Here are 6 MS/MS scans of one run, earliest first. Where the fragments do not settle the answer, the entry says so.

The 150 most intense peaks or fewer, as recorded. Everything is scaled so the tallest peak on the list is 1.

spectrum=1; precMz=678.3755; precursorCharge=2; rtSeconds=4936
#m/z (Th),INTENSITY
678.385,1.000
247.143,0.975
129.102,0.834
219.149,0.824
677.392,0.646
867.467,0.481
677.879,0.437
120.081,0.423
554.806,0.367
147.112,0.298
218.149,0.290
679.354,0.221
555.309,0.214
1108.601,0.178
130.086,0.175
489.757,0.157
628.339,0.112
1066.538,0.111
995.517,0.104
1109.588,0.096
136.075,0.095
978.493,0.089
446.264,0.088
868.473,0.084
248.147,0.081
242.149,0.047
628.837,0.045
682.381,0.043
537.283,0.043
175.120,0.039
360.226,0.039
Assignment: VFLQGQHVEVAK at M+1 [99%]
Intensity explained: 69%
Taxon: Pseudomonas putida
Peaks accounted for: {"120.081": "F immonium", "129.102": "y1-H2O", "130.086": "y1-NH3", "147.112": "y1", "218.149": "y2", "219.149": "a2", "242.149": "int(LQ)", "247.143": "b2", "248.147": "b2 isotope", "360.226": "b3", "446.264": "y4", "489.757": "y9-NH3²⁺", "554.806": "y10²⁺", "555.309": "y10²⁺ isotope", "628.339": "y11²⁺", "628.837": "y11²⁺ isotope", "682.381": "y6", "867.467": "y8", "868.473": "y8 isotope", "978.493": "y9-NH3", "995.517": "y9", "1108.601": "y10"}

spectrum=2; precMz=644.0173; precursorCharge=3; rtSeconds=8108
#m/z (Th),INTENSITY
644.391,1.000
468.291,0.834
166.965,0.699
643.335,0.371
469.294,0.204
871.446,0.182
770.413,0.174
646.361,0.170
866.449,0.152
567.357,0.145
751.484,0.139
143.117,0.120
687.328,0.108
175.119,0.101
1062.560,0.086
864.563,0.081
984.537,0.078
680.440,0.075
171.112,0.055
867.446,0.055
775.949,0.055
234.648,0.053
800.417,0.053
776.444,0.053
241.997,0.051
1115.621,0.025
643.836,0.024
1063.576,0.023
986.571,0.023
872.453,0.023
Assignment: VTRLENGPPVGYPVQFR at M+1 [90%]
Intensity explained: 15%
Taxon: Pseudomonas putida
Peaks accounted for: {"175.119": "y1", "646.361": "y5", "770.413": "b7", "866.449": "y7", "867.446": "y7 isotope", "1062.560": "y9", "1063.576": "b10"}

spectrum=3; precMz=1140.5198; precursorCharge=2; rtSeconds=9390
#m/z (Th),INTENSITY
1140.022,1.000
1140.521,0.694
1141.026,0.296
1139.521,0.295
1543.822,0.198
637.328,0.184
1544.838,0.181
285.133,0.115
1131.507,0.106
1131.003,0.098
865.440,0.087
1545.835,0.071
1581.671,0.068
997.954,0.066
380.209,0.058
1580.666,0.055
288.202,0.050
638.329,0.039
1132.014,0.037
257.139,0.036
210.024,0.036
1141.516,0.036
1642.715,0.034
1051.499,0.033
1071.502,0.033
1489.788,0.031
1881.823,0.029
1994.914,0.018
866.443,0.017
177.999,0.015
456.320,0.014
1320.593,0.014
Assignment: HFLN(deam)SVC(cam)THMADLDYGELR at M+1 [70%]; or HFLNSVC(cam)THMADLDYGELR at M+2 [20%]
The extra dalton could be deamidation or an isotope peak.
Taxon: Pseudomonas putida
Peaks accounted for (top candidate): {"257.139": "a2", "285.133": "b2", "288.202": "y2", "380.209": "b3-H2O", "637.328": "y5", "638.329": "y5 isotope", "865.440": "y7", "866.443": "y7 isotope", "997.954": "y17²⁺", "1051.499": "y9", "1071.502": "y18²⁺", "1131.003": "precursor-H2O²⁺", "1131.507": "precursor-H2O²⁺ isotope", "1132.014": "precursor-H2O²⁺ 2nd isotope", "1580.666": "y13", "1581.671": "y13 isotope", "1642.715": "b14", "1881.823": "y16", "1994.914": "y17"}

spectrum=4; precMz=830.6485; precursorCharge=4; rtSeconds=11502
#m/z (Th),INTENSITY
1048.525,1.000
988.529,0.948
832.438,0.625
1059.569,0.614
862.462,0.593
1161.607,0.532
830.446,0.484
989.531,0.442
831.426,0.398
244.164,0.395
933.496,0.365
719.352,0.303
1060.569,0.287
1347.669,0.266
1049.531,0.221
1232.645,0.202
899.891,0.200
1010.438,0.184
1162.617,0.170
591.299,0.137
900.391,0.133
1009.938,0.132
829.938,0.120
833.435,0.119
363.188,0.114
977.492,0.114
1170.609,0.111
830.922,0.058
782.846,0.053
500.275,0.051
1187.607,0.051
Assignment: LTQDSPGASRDTDYGYAYGLQAGVIQDITDK at M+1 [90%]
Intensity explained: 47%
Taxon: Pseudomonas putida
Peaks accounted for: {"363.188": "y3", "591.299": "y5", "719.352": "y6", "782.846": "b15²⁺", "832.438": "y7", "833.435": "y7 isotope", "899.891": "b17²⁺", "900.391": "b17²⁺ isotope", "988.529": "y9", "989.531": "y9 isotope", "1009.938": "b19²⁺", "1010.438": "b19²⁺ isotope", "1059.569": "y10", "1060.569": "y10 isotope", "1170.609": "y11-NH3", "1187.607": "y11"}

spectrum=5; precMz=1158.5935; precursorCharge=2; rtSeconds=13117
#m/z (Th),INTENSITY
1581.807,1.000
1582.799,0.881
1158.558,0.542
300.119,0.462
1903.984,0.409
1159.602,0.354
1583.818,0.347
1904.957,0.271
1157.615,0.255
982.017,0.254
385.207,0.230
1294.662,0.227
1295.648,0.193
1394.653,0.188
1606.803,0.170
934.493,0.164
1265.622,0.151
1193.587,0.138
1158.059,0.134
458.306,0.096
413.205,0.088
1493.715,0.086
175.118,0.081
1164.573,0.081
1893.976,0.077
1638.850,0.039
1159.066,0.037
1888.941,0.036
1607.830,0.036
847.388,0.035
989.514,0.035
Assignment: SPDIPSILVETGFISNANEANK [85%]; or SPDIPSILVETGFISNNNEAAK [5%]
Another sequence also explains some of the peaks.
Intensity explained: 27%
Peaks accounted for (top candidate): {"300.119": "b3", "385.207": "a4", "413.205": "b4", "847.388": "y8", "1164.573": "y11", "1265.622": "y12", "1394.653": "y13", "1493.715": "y14", "1606.803": "y15", "1903.984": "y18"}

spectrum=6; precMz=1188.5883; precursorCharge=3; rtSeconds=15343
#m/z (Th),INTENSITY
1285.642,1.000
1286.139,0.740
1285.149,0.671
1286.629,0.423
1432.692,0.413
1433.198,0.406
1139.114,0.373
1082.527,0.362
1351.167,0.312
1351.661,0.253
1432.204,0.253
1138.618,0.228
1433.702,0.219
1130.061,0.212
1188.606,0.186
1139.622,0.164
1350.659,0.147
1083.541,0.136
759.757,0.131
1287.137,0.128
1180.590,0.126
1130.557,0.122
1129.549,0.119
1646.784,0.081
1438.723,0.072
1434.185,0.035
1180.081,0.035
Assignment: LLGSNDVYMPITPMFHVHAWGIPYAATMLGMK at M+2 [50%]; or LLGSN(deam)DVYMPITPMFHVHAWGIPYAATMLGMK at M+1 [5%]
The extra dalton could be deamidation or an isotope peak.
Peaks accounted for (top candidate): {"1082.527": "y10", "1129.549": "y20²⁺", "1180.081": "y21²⁺", "1180.590": "y21²⁺ isotope", "1285.149": "y23²⁺", "1285.642": "y23²⁺ isotope", "1286.139": "y23²⁺ 2nd isotope", "1350.659": "y24²⁺", "1351.167": "y24²⁺ isotope", "1351.661": "y24²⁺ 2nd isotope", "1432.204": "y25²⁺", "1438.723": "y13"}

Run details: Origin (species): Pseudomonas putida KT2440. The study asks how loss of the tRNA pseudouridine synthases TruA or RluA changes the proteome of Pseudomonas putida, in relation to an elevated mutation frequency. Wild-type, truA deletion and rluA deletion strains were grown in three independent cultures each to mid-log phase and compared by label-free whole-cell proteomics. Recorded for this sample: strain: PaW85 (KT2440 isogenic); material: whole cells; genotype: rluA deletion; medium: M9 glucose + casamino acids; time: mid-log phase. Digest: trypsin. Instrument: LTQ Orbitrap XL.